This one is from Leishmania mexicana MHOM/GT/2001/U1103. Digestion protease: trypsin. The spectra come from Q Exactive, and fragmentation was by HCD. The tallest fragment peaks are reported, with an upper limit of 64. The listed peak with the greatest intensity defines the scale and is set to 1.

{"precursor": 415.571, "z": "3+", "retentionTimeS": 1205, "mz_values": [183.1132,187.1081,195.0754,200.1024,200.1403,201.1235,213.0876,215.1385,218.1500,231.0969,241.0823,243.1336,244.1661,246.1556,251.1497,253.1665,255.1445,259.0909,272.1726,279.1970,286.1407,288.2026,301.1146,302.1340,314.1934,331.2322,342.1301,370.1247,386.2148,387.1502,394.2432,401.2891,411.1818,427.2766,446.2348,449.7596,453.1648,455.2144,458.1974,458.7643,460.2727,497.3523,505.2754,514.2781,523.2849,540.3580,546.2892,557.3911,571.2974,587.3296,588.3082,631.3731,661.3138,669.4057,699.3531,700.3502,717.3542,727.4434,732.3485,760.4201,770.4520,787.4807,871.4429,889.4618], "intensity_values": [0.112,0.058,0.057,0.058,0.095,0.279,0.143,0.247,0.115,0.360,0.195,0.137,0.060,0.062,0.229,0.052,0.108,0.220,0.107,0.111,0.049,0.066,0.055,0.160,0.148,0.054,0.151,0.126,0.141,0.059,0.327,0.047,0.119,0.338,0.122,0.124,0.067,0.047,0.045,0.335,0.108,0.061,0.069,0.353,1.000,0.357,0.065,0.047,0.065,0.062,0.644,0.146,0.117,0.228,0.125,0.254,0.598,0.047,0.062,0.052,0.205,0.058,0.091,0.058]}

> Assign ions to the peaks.
ion	m/z
y4	557.3911
y4++	279.1970
y6 +TE	787.4807
y6++	394.2432
y7++ +E	458.7643
y8++ +E	523.2849
y9++ +K	587.3296
b2 +AK	200.1403
y2-NH3	314.1934
y3-NH3	427.2766
y4-NH3	540.3580
y5-NH3	669.4057
y6-NH3	770.4520
y7-H2O++	449.7596
y8-H2O++	514.2781
b2-NH3	183.1132

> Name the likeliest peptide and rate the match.
  AKEETELLRR: 0.99

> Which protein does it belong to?
Uncharacterized protein (LMXM_18_1360, E9ARS0), residues 794 to 803.

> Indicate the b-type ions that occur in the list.
b2.

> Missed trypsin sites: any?
The count is 2, after K2 and R9.

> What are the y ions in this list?
y4, y6, y7, y8 and y9.